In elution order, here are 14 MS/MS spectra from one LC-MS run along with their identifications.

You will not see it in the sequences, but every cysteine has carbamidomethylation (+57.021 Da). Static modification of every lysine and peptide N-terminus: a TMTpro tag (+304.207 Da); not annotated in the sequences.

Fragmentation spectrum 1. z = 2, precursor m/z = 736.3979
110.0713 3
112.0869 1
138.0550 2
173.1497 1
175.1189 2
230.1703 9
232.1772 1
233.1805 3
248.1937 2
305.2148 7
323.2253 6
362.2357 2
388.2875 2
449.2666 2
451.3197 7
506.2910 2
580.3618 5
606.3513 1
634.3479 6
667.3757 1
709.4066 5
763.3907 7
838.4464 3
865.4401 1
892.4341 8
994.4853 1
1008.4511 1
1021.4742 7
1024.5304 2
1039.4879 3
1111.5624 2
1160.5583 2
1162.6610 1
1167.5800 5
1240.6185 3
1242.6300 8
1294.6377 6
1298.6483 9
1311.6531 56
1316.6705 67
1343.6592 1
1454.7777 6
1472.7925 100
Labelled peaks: whole tag (305.2148), b_1 (362.2357), b_2 (449.2666), y_1 (451.3197), b_3 (506.2910), y_2 (580.3618), a_4 (606.3513), b_4 (634.3479), y_3 (709.4066), b_5 (763.3907), y_4 (838.4464), b_6 (892.4341), b_7 (1021.4742)
Best hit: GSGQEEEK
ID confidence: 90%
Theoretical neutral mass: 1470.7811 Da
Mass error: +0.1 ppm
Bonds covered: 7 of 7

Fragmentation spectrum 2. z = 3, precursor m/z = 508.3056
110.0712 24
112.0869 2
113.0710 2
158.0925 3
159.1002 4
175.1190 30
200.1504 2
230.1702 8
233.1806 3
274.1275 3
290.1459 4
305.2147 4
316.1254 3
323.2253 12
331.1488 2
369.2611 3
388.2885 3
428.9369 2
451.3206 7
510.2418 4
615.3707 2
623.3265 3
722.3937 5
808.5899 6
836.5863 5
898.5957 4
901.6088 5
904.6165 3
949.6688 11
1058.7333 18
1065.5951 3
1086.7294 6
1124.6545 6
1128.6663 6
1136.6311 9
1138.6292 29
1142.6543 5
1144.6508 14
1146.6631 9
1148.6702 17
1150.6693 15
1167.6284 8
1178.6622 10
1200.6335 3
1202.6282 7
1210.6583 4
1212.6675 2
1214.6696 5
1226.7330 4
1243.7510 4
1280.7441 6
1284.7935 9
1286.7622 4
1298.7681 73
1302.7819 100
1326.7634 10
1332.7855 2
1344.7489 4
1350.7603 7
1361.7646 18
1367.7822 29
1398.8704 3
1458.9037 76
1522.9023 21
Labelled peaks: Imm-H (110.0712), Imm-R-17 (112.0869), y_1-17 (158.0925), y_1 (175.1190), y_2 (290.1459), whole tag (305.2147), b_1^2+ (369.2611), y_4-64 (510.2418), y_5-64 (623.3265), y_6-64 (722.3937), a_2 (808.5899), b_2 (836.5863), b_3 (949.6688), a_4 (1058.7333), b_4 (1086.7294), b_6-64 (1284.7935), precursor (1522.9023)
Best hit: KVLHM[Oxidation]DR
ID confidence: 90%
Theoretical neutral mass: 1521.8947 Da
Mass error: +0.2 ppm
Bonds covered: 6 of 6

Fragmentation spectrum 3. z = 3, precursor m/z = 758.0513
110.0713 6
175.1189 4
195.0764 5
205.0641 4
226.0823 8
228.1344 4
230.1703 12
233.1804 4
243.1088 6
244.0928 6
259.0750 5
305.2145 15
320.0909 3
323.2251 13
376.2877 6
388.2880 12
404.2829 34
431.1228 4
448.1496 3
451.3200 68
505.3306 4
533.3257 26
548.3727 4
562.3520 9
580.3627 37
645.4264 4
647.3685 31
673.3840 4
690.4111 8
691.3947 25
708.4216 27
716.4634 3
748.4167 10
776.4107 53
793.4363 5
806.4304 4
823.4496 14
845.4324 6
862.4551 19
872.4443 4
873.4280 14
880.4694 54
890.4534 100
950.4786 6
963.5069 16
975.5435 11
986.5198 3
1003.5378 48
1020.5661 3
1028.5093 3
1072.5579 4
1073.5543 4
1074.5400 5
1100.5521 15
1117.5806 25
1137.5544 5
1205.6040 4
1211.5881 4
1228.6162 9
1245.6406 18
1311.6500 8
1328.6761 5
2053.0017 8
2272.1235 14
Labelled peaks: int. M[Oxidation]G (205.0641), int. EN-18 (226.0823), int. NL (228.1344), int. NQ (243.1088), int. EN (244.0928), whole tag (305.2145), int. M[Oxidation]GD (320.0909), a_1 (376.2877), b_1 (404.2829), int. QM[Oxidation]GD (448.1496), y_1 (451.3200), a_2 (505.3306), b_2 (533.3257), y_2-18 (562.3520), y_2 (580.3627), b_3 (647.3685), y_3-18 (690.4111), y_3-17 (691.3947), y_3 (708.4216), a_4 (748.4167), b_4 (776.4107), y_4 (823.4496), y_5-18 (862.4551), b_5-18 (872.4443), b_5-17 (873.4280), y_5 (880.4694), b_5 (890.4534), y_6-64 (963.5069), a_6 (975.5435), b_6-17 (986.5198), b_6 (1003.5378), b_7-17 (1100.5521), b_7 (1117.5806), y_7-18 (1137.5544), y_8-64 (1205.6040), b_8-17 (1228.6162), b_8 (1245.6406), b_9-64 (1328.6761), precursor (2272.1235)
Best hit: VENENLNQM[Oxidation]GDQEK
ID confidence: 99%
Theoretical neutral mass: 2271.1298 Da
Mass error: +1.0 ppm
Bonds covered: 13 of 13

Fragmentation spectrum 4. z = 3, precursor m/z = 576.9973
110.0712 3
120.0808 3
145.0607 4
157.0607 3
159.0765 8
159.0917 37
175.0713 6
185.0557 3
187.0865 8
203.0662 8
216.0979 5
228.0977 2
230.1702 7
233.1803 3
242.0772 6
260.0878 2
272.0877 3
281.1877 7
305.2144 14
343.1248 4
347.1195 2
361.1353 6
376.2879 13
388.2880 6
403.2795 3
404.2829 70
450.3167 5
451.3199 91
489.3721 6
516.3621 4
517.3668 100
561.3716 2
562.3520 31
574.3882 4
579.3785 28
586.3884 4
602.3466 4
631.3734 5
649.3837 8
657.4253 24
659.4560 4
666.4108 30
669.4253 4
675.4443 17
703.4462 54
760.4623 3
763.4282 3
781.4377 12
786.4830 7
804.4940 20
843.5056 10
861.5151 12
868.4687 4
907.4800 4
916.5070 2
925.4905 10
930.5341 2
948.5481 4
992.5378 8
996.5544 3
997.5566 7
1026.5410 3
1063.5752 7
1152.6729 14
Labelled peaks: int. GS (145.0607), int. TG (159.0765), Imm-W (159.0917), int. SD-28 (175.0713), int. SD-18 (185.0557), int. SD (203.0662), int. SQ (216.0979), int. GSD-18 (242.0772), int. GSD (260.0878), whole tag (305.2144), int. GSDS (347.1195), int. TGSD (361.1353), a_1 (376.2879), b_1 (404.2829), y_1 (451.3199), a_2 (489.3721), b_2 (517.3668), y_2-18 (561.3716), y_2-17 (562.3520), y_2 (579.3785), y_3-17 (649.3837), y_3 (666.4108), b_3 (703.4462), y_4-18 (763.4282), y_4 (781.4377), b_4-18 (786.4830), b_4 (804.4940), b_5-18 (843.5056), b_5 (861.5151), y_5 (868.4687), y_6-18 (907.4800), y_6 (925.4905), b_6-18 (930.5341), b_6 (948.5481), y_7 (1026.5410), b_7 (1063.5752)
Best hit: VIWTGSDSQK
ID confidence: 99%
Theoretical neutral mass: 1727.9703 Da
Mass error: -0.1 ppm
Bonds covered: 9 of 9

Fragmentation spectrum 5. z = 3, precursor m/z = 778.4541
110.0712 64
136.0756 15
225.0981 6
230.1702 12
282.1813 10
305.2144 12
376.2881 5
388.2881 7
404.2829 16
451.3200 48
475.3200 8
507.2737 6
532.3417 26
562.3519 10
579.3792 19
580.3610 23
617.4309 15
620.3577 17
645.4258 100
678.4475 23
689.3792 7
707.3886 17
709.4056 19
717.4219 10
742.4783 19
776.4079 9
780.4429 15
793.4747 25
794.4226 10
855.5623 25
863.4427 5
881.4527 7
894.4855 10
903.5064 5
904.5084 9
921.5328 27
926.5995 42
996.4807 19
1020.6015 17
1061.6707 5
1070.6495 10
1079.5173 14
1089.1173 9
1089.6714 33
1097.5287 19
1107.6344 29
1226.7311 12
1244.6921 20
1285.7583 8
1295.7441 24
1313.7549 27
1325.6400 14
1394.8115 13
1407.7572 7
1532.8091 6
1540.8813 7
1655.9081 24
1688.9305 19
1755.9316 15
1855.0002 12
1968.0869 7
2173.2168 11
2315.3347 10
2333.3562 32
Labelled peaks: Imm-H (110.0712), Imm-Y (136.0756), int. HS (225.0981), int. PLA (282.1813), whole tag (305.2144), a_1 (376.2881), b_1 (404.2829), y_1 (451.3200), b_2 (475.3200), b_3 (532.3417), y_2-17 (562.3519), y_2 (579.3792), a_4 (617.4309), b_4 (645.4258), y_3 (678.4475), b_5 (742.4783), y_4 (793.4747), b_6 (855.5623), y_5-17 (904.5084), y_5 (921.5328), b_7 (926.5995), y_6 (1020.6015), a_8 (1061.6707), b_8 (1089.6714), y_7 (1107.6344), b_9 (1226.7311), y_8 (1244.6921), a_10 (1285.7583), b_10-18 (1295.7441), b_10 (1313.7549), b_11-18 (1394.8115), y_9 (1407.7572), b_12 (1540.8813), b_13 (1655.9081), y_12 (1688.9305), precursor (2333.3562)
Best hit: VAGIPLAYHSVQDVQK
ID confidence: 99%
Theoretical neutral mass: 2332.3400 Da
Mass error: +0.2 ppm
Bonds covered: 15 of 15
Probably co-isolated: DSLSSSDTLDLNAEEK [z=3] - b_2 (507.2737), y_2 (580.3610), b_3 (620.3577), b_4 (707.3886), y_3 (709.4056), y_4 (780.4429), b_5 (794.4226), b_6 (881.4527), y_5 (894.4855), b_7 (996.4807), b_8 (1097.5287), b_10 (1325.6400)

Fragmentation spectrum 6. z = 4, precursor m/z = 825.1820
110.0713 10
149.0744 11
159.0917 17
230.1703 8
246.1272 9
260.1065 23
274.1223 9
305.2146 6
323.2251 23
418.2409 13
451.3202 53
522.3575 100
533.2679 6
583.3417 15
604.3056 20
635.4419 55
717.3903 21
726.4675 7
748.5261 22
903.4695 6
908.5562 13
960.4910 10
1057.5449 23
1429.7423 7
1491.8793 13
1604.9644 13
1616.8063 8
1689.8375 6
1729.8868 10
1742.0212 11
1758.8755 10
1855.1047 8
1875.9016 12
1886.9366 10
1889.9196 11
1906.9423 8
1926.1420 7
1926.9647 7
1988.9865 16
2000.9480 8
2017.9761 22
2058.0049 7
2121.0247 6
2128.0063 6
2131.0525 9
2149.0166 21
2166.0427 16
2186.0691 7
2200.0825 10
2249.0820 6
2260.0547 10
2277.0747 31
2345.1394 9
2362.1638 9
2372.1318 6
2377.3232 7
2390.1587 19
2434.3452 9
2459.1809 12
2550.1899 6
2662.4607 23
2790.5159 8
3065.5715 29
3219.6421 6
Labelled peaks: Imm-H (110.0713), int. LC-28 (246.1272), int. QM (260.1065), int. LC (274.1223), whole tag (305.2146), y_1 (451.3202), y_2 (522.3575), y_3 (635.4419), y_4 (748.5261), y_5 (908.5562), b_12 (1689.8375), b_14 (1875.9016), b_15 (1988.9865), a_16 (2121.0247), b_16 (2149.0166), a_17 (2249.0820), b_17-17 (2260.0547), b_17 (2277.0747), a_18 (2362.1638), b_18-18 (2372.1318), b_18 (2390.1587), b_19 (2550.1899)
Best hit: MQMNTNQLTSVHADLCQLCLLAK
ID confidence: 90%
Theoretical neutral mass: 3296.6999 Da
Mass error: -0.3 ppm
Bonds covered: 10 of 22

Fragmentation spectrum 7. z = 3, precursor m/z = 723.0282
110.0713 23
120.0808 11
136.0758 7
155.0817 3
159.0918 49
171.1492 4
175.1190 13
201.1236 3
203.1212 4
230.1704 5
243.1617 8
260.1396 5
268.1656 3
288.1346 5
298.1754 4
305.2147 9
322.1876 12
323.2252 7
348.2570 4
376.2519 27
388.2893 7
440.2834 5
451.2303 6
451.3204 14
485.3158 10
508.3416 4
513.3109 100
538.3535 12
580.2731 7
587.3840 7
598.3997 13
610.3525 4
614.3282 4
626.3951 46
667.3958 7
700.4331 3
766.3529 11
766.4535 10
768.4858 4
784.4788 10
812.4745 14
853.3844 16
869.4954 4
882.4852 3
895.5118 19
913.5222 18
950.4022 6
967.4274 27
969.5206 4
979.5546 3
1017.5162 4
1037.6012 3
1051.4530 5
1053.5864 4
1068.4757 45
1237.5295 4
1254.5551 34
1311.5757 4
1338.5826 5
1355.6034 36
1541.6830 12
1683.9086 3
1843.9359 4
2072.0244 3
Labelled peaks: Imm-H (110.0713), Imm-F (120.0808), Imm-W (159.0918), y_1 (175.1190), int. WT-28 (260.1396), int. WT (288.1346), whole tag (305.2147), y_2 (322.1876), a_1 (348.2570), b_1 (376.2519), y_3 (451.2303), a_2 (485.3158), b_2 (513.3109), y_4 (580.2731), a_3 (598.3997), b_3 (626.3951), y_5 (766.3529), a_4 (784.4788), b_4 (812.4745), y_6 (853.3844), b_5-18 (895.5118), b_5 (913.5222), y_7-17 (950.4022), y_7 (967.4274), y_8-17 (1051.4530), y_8 (1068.4757), y_9-17 (1237.5295), y_9 (1254.5551), y_10-17 (1338.5826), y_10 (1355.6034), y_11 (1541.6830)
Best hit: AHLWTWTNSWEEFR
ID confidence: 99%
Theoretical neutral mass: 2166.0608 Da
Mass error: +0.9 ppm
Bonds covered: 13 of 13

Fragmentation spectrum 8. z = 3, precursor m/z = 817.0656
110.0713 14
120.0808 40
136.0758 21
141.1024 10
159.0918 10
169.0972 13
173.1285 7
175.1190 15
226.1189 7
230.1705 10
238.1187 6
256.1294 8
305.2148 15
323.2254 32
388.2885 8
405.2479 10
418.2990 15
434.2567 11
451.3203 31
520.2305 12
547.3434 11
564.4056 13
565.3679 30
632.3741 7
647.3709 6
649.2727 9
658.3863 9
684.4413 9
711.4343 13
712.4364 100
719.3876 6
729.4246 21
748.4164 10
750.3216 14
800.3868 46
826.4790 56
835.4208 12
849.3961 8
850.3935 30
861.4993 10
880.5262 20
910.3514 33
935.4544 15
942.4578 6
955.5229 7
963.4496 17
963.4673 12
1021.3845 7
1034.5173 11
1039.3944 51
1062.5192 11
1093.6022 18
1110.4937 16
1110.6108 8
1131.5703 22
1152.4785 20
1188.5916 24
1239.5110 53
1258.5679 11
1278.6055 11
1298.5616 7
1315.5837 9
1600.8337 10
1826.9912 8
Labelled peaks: Imm-F (120.0808), y_1 (175.1190), int. PAS-18 (238.1187), int. PAS (256.1294), whole tag (305.2148), b_1 (418.2990), y_4 (520.2305), b_2 (565.3679), y_5 (649.2727), a_3 (684.4413), b_3 (712.4364), y_6 (750.3216), b_5 (880.5262), y_7 (910.3514), y_8-18 (1021.3845), y_8 (1039.3944), b_8-18 (1093.6022), y_9 (1152.4785), y_10 (1239.5110)
Best hit: LFFPASGSVSIECTECGQR
ID confidence: 99%
Theoretical neutral mass: 2448.1738 Da
Mass error: +0.5 ppm
Bonds covered: 12 of 18

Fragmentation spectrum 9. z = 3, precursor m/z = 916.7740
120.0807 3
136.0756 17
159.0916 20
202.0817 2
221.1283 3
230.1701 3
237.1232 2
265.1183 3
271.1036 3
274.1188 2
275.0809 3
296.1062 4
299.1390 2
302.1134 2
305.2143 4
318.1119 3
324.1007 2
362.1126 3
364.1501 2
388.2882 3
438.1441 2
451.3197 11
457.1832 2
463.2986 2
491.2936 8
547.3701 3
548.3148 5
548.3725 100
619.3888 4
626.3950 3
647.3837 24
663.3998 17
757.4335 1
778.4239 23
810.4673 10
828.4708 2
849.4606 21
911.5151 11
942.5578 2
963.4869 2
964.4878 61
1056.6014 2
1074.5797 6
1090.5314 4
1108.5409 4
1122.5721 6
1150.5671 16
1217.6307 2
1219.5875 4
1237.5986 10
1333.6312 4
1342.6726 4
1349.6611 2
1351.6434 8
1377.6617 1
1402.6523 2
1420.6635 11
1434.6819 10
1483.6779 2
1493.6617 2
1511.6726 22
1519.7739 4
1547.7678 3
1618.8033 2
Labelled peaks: Imm-F (120.0807), Imm-Y (136.0756), Imm-W (159.0916), int. SN (202.0817), int. YT-28 (237.1232), int. YT (265.1183), int. WS (274.1188), int. NC (275.0809), int. CY-28 (296.1062), int. DW (302.1134), whole tag (305.2143), int. MAD (318.1119), int. CY (324.1007), int. SNC (362.1126), int. TFD (364.1501), int. NCY (438.1441), y_1 (451.3197), a_1 (463.2986), b_1 (491.2936), b_2 (548.3148), y_2 (548.3725), a_3 (619.3888), b_3 (647.3837), y_3 (663.3998), b_4 (778.4239), y_4 (810.4673), b_5 (849.4606), y_5 (911.5151), b_6 (964.4878), y_6 (1074.5797), a_7 (1122.5721), b_7 (1150.5671), b_8-18 (1219.5875), b_8 (1237.5986), b_9-18 (1333.6312), b_9 (1351.6434), a_10 (1483.6779), b_10-18 (1493.6617), b_10 (1511.6726)
Best hit: WGVMADWSNCYYTFDPK
ID confidence: 99%
Theoretical neutral mass: 2747.3009 Da
Mass error: -0.3 ppm
Bonds covered: 16 of 16

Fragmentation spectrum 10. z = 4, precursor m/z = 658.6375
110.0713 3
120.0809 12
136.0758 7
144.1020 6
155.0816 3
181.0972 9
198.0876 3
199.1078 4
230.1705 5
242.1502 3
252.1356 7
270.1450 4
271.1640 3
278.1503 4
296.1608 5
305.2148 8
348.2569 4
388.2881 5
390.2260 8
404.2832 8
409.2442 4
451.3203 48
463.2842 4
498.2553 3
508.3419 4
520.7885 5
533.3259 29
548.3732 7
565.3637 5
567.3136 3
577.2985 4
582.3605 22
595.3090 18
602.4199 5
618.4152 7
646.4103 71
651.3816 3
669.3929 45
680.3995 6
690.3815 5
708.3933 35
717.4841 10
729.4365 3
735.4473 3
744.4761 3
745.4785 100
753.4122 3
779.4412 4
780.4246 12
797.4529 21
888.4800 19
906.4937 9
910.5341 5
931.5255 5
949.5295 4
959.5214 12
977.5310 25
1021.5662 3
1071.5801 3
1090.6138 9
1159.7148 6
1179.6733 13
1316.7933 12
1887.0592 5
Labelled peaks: int. PT-18 (181.0972), int. PT (199.1078), int. IQ (242.1502), int. PTA-18 (252.1356), int. PTA (270.1450), int. PPT-18 (278.1503), int. PPT (296.1608), whole tag (305.2148), y_4-18^2+ (390.2260), b_1 (404.2832), int. PPTL (409.2442), y_1 (451.3203), int. PTLGE (498.2553), b_2 (533.3259), y_2 (582.3605), int. PPTLGE (595.3090), a_3 (618.4152), b_3 (646.4103), y_3-18 (651.3816), y_3 (669.3929), a_4 (717.4841), b_4 (745.4785), y_4-18 (779.4412), y_4-17 (780.4246), y_4 (797.4529), y_5 (910.5341), y_8 (1179.6733), y_15 (1887.0592)
Best hit: VELVPPTLGEIPTAIQSMK
ID confidence: 99%
Theoretical neutral mass: 2630.5214 Da
Mass error: -0.2 ppm
Bonds covered: 10 of 18

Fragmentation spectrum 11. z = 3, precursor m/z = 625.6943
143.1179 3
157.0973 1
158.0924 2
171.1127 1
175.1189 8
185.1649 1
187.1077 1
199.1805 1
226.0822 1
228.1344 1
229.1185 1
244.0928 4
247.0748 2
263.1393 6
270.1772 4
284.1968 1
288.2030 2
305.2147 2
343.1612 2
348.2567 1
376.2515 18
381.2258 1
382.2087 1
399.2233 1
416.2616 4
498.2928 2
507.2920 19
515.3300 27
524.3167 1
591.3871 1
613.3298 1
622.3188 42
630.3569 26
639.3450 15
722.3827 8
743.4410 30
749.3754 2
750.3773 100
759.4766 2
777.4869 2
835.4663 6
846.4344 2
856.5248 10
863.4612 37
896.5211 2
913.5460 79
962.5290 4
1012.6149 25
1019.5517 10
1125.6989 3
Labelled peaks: int. GL-28 (143.1179), int. VG (157.0973), y_1-17 (158.0924), int. GL (171.1127), y_1 (175.1189), int. VQ (228.1344), int. LD (229.1185), int. DQ (244.0928), int. MD (247.0748), int. GLL (284.1968), y_2 (288.2030), whole tag (305.2147), int. DVQ (343.1612), a_1 (348.2567), b_1 (376.2515), int. GLLD (399.2233), y_3 (416.2616), y_9-17^2+ (498.2928), b_2 (507.2920), y_4 (515.3300), y_5-17 (613.3298), b_3 (622.3188), y_5 (630.3569), a_4 (722.3827), y_6 (743.4410), b_4 (750.3773), a_5 (835.4663), b_5-17 (846.4344), y_7 (856.5248), b_5 (863.4612), y_8-17 (896.5211), y_8 (913.5460), b_6 (962.5290), y_9 (1012.6149), b_7 (1019.5517), y_10 (1125.6989)
Best hit: AMDQLVGLLDVQLR
ID confidence: 99%
Theoretical neutral mass: 1874.0620 Da
Mass error: -0.5 ppm
Bonds covered: 13 of 13

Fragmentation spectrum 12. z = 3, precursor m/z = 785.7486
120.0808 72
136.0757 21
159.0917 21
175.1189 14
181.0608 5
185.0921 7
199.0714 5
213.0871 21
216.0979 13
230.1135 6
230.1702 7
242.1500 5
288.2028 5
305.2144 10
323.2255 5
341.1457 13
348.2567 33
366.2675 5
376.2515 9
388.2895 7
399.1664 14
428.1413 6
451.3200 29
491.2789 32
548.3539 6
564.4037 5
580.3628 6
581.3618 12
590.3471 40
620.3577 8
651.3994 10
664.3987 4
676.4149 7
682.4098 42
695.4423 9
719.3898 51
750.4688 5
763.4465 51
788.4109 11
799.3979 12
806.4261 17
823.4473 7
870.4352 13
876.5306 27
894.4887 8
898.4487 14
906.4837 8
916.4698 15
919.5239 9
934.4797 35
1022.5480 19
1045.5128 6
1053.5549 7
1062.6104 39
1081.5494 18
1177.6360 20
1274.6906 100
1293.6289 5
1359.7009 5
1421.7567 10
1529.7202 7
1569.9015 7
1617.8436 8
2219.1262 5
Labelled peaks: Imm-F (120.0808), Imm-W (159.0917), y_1 (175.1189), int. PD-28 (185.0921), int. PD (213.0871), int. SQ (216.0979), y_2 (288.2028), whole tag (305.2144), a_1 (348.2567), b_1 (376.2515), int. PDW (399.1664), b_2 (491.2789), y_4 (548.3539), b_3 (590.3471), y_5 (676.4149), b_4 (719.3898), y_6 (763.4465), b_5-18 (788.4109), b_5 (806.4261), y_7 (876.5306), a_6 (906.4837), b_6-18 (916.4698), b_6 (934.4797), a_7 (1053.5549), y_8 (1062.6104), b_7 (1081.5494), y_9 (1177.6360), y_10 (1274.6906), b_9 (1293.6289), y_11 (1421.7567)
Best hit: ADVESQFPDWISQFLLR
ID confidence: 99%
Theoretical neutral mass: 2354.2231 Da
Mass error: +0.4 ppm
Bonds covered: 15 of 16

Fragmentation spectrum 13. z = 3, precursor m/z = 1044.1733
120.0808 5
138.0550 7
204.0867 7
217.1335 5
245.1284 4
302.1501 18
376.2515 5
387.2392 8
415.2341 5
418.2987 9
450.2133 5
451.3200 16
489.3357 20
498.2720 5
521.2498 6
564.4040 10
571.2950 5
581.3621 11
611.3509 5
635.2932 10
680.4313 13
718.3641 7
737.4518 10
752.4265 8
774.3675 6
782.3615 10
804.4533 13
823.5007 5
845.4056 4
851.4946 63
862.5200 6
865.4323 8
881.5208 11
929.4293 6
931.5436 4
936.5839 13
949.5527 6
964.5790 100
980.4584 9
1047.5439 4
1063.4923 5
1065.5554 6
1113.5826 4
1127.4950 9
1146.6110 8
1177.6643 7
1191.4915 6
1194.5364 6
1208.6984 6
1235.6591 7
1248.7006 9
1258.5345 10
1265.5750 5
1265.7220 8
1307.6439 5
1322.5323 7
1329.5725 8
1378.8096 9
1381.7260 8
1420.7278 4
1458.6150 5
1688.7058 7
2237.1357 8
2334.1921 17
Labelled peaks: Imm-F (120.0808), int. PF-28 (217.1335), int. PF (245.1284), int. PFG (302.1501), int. IPFG (415.2341), b_1 (418.2987), y_3 (450.2133), y_4 (521.2498), y_5-64 (571.2950), b_2 (581.3621), y_5 (635.2932), b_3 (680.4313), y_6-64 (718.3641), b_4 (737.4518), y_6 (782.3615), a_5 (823.5007), b_5 (851.4946), y_7-64 (865.4323), y_7 (929.4293), a_6 (936.5839), b_6 (964.5790), y_8-64 (980.4584), y_9-64 (1127.4950), y_9 (1191.4915), b_8 (1208.6984), b_9-17 (1248.7006), y_10-64 (1258.5345), b_9 (1265.7220), y_10 (1322.5323), y_11-64 (1329.5725), b_10 (1378.8096), y_12-64 (1458.6150), y_14-64 (1688.7058)
Best hit: LYVGNIPFGITEEAMM[Oxidation]DFFNAQM[Oxidation]R
ID confidence: 90%
Close rivals: LYVGNIPFGITEEAM[Oxidation]MDFFNAQM[Oxidation]R, 5%
The site of the modification is ambiguous.
Theoretical neutral mass: 3129.4934 Da
Mass error: +1.5 ppm
Bonds covered: 16 of 23

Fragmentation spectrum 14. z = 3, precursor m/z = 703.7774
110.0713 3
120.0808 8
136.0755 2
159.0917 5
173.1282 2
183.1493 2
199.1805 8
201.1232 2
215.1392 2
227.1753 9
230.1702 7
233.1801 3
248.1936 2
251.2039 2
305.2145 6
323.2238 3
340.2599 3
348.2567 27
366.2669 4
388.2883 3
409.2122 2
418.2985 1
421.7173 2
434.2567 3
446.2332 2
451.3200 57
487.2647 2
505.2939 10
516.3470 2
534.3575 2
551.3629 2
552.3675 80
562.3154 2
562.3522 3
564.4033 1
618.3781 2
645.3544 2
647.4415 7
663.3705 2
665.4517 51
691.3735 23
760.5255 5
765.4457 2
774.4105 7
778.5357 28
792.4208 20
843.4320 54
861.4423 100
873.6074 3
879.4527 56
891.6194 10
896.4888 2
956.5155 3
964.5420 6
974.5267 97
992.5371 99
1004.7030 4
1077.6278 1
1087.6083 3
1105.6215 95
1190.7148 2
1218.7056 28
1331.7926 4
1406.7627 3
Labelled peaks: Imm-W (159.0917), int. SL-28 (173.1282), int. LL-28 (199.1805), int. SL (201.1232), int. LT (215.1392), int. LL (227.1753), whole tag (305.2145), int. LLL (340.2599), b_1 (434.2567), y_1 (451.3200), b_2 (505.2939), y_2-18 (534.3575), y_2 (552.3675), y_3-18 (647.4415), y_3 (665.4517), b_3 (691.3735), y_4-18 (760.5255), b_4-18 (774.4105), y_4 (778.5357), b_4 (792.4208), b_5-18 (861.4423), y_5-18 (873.6074), b_5 (879.4527), y_5 (891.6194), a_6 (964.5420), b_6-18 (974.5267), b_6 (992.5371), y_6 (1004.7030), a_7 (1077.6278), b_7-18 (1087.6083), b_7 (1105.6215), a_8 (1190.7148), b_8 (1218.7056), b_9 (1331.7926)
Best hit: EAWTSLLLLLLTK
ID confidence: 99%
Theoretical neutral mass: 2108.3106 Da
Mass error: -0.1 ppm
Bonds covered: 12 of 12

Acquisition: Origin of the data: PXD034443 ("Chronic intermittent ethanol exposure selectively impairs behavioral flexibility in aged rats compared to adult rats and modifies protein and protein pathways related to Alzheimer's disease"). In terms of species, the sample is from Rattus norvegicus. The proteins had been digested by trypsin. The experiment used Q Exactive HF as its mass spectrometer.